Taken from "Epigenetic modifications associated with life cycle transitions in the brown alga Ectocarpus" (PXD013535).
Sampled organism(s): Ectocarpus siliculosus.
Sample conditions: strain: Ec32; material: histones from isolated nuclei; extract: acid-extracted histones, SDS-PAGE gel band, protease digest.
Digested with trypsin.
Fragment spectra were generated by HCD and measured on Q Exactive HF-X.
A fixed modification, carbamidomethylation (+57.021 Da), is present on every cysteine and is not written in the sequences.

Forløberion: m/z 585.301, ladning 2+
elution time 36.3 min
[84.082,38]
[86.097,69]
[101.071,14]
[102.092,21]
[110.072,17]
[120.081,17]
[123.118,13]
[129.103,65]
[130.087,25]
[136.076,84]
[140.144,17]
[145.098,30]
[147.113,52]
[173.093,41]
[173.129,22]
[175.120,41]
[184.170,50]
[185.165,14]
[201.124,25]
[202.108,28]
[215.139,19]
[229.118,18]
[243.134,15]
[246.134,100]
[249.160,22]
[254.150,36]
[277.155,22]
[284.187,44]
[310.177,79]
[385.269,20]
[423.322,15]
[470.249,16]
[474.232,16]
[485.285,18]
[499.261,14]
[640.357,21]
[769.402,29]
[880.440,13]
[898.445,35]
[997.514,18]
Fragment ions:
L/I immonium 86.097
y1-H2O 129.103
y1 147.113
b2 173.093
K-NH3 immonium 84.082
b3-H2O 254.150
y7 898.445
a2 145.098
y6 769.402
y1-NH3 130.087
y5 640.357
y8 997.514
H immonium 110.072
y3 470.249
y8²⁺ 499.261
y7-H2O 880.440
Matches:
1) ATVEEGIWHK	99%
Molecular formula: C53H80N14O16 | Share of listed intensity explained: 41% | Cleavages seen: 6 of 9 | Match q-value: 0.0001 | Protein match: Uncharacterized protein (Esi_0143_0009, D7FKB3) | Position in protein: 126-135 | Measured neutral mass: 1168.587 Da | Order not fixed by the main ion series: A1-T2, G6-I7, W8-H9